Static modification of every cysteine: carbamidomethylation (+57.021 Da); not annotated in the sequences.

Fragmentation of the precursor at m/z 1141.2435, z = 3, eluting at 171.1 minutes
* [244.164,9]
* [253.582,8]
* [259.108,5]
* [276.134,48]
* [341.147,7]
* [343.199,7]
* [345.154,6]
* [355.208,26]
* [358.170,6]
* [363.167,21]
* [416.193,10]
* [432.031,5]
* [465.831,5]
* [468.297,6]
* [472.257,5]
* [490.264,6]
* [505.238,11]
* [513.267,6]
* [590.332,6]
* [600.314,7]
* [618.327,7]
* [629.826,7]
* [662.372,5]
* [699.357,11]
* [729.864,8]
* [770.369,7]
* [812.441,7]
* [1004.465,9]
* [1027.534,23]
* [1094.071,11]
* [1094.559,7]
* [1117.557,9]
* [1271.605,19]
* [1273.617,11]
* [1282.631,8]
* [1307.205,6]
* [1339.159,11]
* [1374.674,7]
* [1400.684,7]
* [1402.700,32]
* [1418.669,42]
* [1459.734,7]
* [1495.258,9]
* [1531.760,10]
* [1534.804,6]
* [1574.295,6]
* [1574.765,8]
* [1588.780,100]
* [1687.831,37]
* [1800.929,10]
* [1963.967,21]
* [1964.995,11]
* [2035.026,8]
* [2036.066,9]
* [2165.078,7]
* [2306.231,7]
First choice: FQSAAIGALQEAAEAYLVGLFEDTNLCAIHAK, 99%
Elemental formula: C153H237N39O48S
Monoisotopic mass: 3420.7024 Da
Error: +1.8 ppm
Matched intensity: 69%
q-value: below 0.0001
Protein: Histone H3 (NEMVEDRAFT_v1g194445, A7SX94)
Residues: 85-116
Protein's organism: Nematostella vectensis
Measured neutral mass: 3420.709 Da
Stretches of unproven order: F1-Q2, G7-E14, E22-D23, T24-N25, C27-A28, H30-K32
Labelled peaks:
259.108,b2-NH3
276.134,b2
343.199,int(SAAI)
345.154,b3-H2O
355.208,y3
358.170,int(QSAA)
363.167,b3
416.193,b4-H2O
468.297,y4
505.238,b5
590.332,a6
600.314,b6-H2O
618.327,b6
699.357,y6
812.441,y7
1027.534,y9
1271.605,y11
1273.617,y23-NH3 2+
1402.700,y26 2+
1418.669,y12
1531.760,y13
1588.780,y14
1687.831,y15
1800.929,y16
1963.967,y17
2035.026,y18

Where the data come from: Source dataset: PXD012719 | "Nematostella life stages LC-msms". The sample under study is from Nematostella vectensis. Protease used: trypsin. MS2 spectra: HCD, acquired on Q Exactive.